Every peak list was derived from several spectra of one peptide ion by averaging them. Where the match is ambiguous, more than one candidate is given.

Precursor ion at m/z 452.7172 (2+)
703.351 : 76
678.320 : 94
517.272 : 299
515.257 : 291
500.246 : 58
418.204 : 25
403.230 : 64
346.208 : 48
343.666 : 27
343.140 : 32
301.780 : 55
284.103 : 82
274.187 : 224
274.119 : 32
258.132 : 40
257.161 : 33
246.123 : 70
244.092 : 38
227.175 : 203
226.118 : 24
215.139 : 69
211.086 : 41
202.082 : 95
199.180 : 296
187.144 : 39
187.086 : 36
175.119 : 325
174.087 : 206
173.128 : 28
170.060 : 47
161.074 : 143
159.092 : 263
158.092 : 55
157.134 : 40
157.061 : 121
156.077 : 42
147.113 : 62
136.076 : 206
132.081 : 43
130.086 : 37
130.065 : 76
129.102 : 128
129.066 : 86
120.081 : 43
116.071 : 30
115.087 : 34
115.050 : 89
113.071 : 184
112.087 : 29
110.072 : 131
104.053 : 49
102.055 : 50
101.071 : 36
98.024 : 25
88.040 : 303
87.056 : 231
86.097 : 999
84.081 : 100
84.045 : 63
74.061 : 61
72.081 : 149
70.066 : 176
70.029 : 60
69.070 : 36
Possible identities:
1. NSWNEVR: 0.99
Mods: none
Chemical formula: C38H57N13O13
Matched intensity: 31%
From protein: Adenylate cyclase (cyaA, P00936)
Location: 600-606
Organism: Escherichia coli
Order not fixed by the main ion series: N1-S2
Peak identities:
703.351 : 76 "y5"
678.320 : 94 "unknown"
517.272 : 299 "y4"
515.257 : 291 "unknown"
500.246 : 58 "y4-17"
418.204 : 25 "unknown"
403.230 : 64 "y3"
346.208 : 48 "unknown"
343.666 : 27 "y5-17^2"
343.140 : 32 "unknown"
301.780 : 55 "unknown"
284.103 : 82 "unknown"
274.187 : 224 "y2"
274.119 : 32 "unknown"
258.132 : 40 "unknown"
257.161 : 33 "y2-17"
246.123 : 70 "unknown"
244.092 : 38 "unknown"
227.175 : 203 "unknown"
226.118 : 24 "unknown"
215.139 : 69 "unknown"
211.086 : 41 "unknown"
202.082 : 95 "b2"
199.180 : 296 "unknown"
187.144 : 39 "unknown"
187.086 : 36 "unknown"
175.119 : 325 "y1"
174.087 : 206 "a2"
173.128 : 28 "unknown"
170.060 : 47 "unknown"
161.074 : 143 "unknown"
159.092 : 263 "W immonium"
158.092 : 55 "y1-17"
157.134 : 40 "unknown"
157.061 : 121 "unknown"
156.077 : 42 "unknown"
147.113 : 62 "unknown"
136.076 : 206 "unknown"
132.081 : 43 "unknown"
130.086 : 37 "unknown"
130.065 : 76 "unknown"
129.102 : 128 "unknown"
129.066 : 86 "unknown"
120.081 : 43 "unknown"
116.071 : 30 "unknown"
115.087 : 34 "unknown"
115.050 : 89 "unknown"
113.071 : 184 "unknown"
112.087 : 29 "R-17 immonium"
110.072 : 131 "unknown"
104.053 : 49 "unknown"
102.055 : 50 "E immonium"
101.071 : 36 "unknown"
98.024 : 25 "unknown"
88.040 : 303 "unknown"
87.056 : 231 "a1"
86.097 : 999 "unknown"
84.081 : 100 "unknown"
84.045 : 63 "E-18 immonium"
74.061 : 61 "unknown"
72.081 : 149 "V immonium"
70.066 : 176 "unknown"
70.029 : 60 "unknown"
69.070 : 36 "unknown"

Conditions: The sample under study is from Escherichia coli. Fragmentation was carried out by HCD.